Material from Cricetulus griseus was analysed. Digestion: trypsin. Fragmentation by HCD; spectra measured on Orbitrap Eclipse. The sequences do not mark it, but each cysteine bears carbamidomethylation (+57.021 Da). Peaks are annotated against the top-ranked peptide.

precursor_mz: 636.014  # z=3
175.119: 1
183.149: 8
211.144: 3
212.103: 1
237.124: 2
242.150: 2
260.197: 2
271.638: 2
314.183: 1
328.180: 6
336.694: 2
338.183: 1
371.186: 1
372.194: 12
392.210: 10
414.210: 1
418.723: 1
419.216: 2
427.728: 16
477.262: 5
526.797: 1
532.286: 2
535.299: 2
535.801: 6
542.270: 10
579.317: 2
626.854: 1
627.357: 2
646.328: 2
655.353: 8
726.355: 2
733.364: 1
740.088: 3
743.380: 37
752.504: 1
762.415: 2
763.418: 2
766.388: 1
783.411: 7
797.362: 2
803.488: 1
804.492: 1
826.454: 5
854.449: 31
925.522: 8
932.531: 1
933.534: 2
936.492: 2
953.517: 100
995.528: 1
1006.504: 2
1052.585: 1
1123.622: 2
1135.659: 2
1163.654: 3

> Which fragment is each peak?
175.119,y1
532.286,y5
646.328,y6
743.380,y7
372.194,y7^2+
1052.585,y10
526.797,y10^2+
1123.622,y11
414.210,b3
542.270,b4
271.638,b4^2+
655.353,b5
328.180,b5^2+
783.411,b6
392.210,b6^2+
854.449,b7
427.728,b7^2+
953.517,b8
477.262,b8^2+
1163.654,b10
726.355,y7-NH3
766.388,b6-NH3
418.723,b7-H2O^2+
419.216,b7-NH3^2+
936.492,b8-NH3
627.357,a5
826.454,a7
925.522,a8
1135.659,a10
183.149,internal PI-CO
211.144,internal PI
212.103,internal PN
242.150,internal QI

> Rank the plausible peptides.
RQEQIQAVPIPNSQAAR
Conf.: 99%